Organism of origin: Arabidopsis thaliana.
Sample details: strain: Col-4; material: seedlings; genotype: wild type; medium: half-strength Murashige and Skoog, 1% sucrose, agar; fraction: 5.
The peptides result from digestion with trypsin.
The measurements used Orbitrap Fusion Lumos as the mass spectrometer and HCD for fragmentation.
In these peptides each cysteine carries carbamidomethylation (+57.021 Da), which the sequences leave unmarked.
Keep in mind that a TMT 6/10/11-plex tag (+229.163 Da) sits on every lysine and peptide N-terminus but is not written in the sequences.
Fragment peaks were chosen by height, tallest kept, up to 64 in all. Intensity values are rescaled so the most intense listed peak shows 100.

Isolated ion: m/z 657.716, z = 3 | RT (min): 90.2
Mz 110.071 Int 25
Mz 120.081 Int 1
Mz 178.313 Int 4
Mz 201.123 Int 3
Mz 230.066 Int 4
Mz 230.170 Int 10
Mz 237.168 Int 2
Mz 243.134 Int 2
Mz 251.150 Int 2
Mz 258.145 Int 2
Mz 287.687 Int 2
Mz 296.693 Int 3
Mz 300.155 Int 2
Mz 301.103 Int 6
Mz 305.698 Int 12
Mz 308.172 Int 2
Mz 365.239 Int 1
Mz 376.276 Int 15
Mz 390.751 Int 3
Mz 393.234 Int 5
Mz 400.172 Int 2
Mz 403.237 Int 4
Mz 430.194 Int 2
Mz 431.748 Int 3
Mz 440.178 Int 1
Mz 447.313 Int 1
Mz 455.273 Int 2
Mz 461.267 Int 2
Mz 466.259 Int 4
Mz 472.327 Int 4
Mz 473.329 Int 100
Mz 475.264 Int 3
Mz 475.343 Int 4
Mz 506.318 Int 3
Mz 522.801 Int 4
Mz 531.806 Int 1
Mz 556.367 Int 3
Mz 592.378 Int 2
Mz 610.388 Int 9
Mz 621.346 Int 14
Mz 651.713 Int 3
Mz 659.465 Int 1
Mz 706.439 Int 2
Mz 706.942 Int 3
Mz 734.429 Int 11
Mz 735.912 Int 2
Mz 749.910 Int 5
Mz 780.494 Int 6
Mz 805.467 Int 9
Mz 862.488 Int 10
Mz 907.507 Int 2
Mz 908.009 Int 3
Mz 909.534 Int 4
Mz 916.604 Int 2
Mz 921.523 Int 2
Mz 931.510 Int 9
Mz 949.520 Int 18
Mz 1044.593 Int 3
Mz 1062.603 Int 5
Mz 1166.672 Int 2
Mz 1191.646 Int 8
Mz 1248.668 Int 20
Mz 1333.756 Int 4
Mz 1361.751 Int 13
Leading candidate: YIDLAGSLEGLHPK
How sure: 0.99
Other possibilities: -
Mods: only the fixed ones
Chemical formula: C85[13C]8H149N19[15N]2O25
Theoretical neutral mass: 1970.1243 Da
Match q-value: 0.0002
Residues whose order the peaks leave open: none
Ions assigned:
  110.071 imm(H)
  201.123 internal SL
  230.170 cleaved tag
  237.168 y2^2
  243.134 internal LE
  251.150 internal LH
  258.145 internal GSL
  300.155 internal DLA
  305.698 y3^2
  308.172 internal GLH
  365.239 a1
  376.276 y1
  390.751 y5^2
  393.234 b1
  455.273 y6^2
  473.329 y2
  506.318 b2
  592.378 y3-H2O
  610.388 y3
  621.346 b3
  651.713 prec-H2O^3
  706.439 y4-NH3
  734.429 b4
  749.910 b12^2
  780.494 y5
  805.467 b5
  862.488 b6
  909.534 y6
  921.523 a7
  931.510 b7-H2O
  949.520 b7
  1044.593 b8-H2O
  1062.603 b8
  1166.672 y9
  1191.646 b9
  1248.668 b10
  1333.756 a11
  1361.751 b11